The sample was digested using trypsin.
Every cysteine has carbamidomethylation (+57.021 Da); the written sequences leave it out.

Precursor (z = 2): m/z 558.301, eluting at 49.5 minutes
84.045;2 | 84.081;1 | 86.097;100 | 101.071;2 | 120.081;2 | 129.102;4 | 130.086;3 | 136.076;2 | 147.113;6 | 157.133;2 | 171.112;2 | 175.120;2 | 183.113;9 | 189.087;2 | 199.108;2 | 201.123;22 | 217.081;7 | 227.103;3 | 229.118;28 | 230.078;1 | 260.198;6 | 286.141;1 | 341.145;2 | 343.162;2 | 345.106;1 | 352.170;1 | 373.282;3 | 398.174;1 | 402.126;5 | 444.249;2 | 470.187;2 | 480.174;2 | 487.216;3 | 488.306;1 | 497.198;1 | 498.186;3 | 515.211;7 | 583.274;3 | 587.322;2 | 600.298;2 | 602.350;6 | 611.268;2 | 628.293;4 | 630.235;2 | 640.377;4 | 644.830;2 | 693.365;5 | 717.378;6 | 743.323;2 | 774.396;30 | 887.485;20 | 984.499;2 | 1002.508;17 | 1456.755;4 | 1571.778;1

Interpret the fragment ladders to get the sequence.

Charge 2+ and m/z 558.301 put the neutral mass of the precursor at 1114.587 Da.

Stepping through the y ions from the C-terminus, beginning from water plus a proton (19.018):
y1 147.113: +128.095 = K
y2 260.198: +113.085 = L/I
y3 373.282: +113.084 = L/I
y4 488.306: +115.024 = D
y5 602.350: +114.044 = N
y6 717.378: +115.028 = D
y7 774.396: +57.018 = G
y8 887.485: +113.089 = L/I
y9 1002.508: +115.023 = D
Spacing between the final y ion and MH+: 113.09 = L/I

b series (read from the N-terminus; start 1.007, a proton):
b2 229.118: +228.111 = a gap, perhaps D + L/I, or E + V, or M + P
b 628.293: +399.175 = a gap (residues unknown)
b 743.323: +115.030 = D
From the last b ion to the whole peptide (MH+, less water): 354.26 = a gap (residues unknown)

The spectrum is assigned to IDLGDNDIIK, calculated mass 1114.587 Da. The masses do not tell L from I, so that choice is not read from the ladders.

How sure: 99%
Fragment assignments: 84.08 (imm(K-NH3)), 86.10 (imm(L/I)), 129.10 (y1-H2O), 130.09 (y1-NH3), 147.11 (y1), 171.11 (int(LG)), 201.12 (a2), 229.12 (b2), 230.08 (int(DN)), 260.20 (y2), 286.14 (int(DLG)), 343.16 (int(NDI)), 345.11 (int(DND)), 373.28 (y3), 402.13 (int(GDND)), 444.25 (y8^2), 488.31 (y4), 600.30 (a6), 602.35 (y5), 611.27 (b6-NH3), 628.29 (b6), 717.38 (y6), 743.32 (b7), 774.40 (y7), 887.49 (y8), 984.50 (y9-H2O), 1002.51 (y9)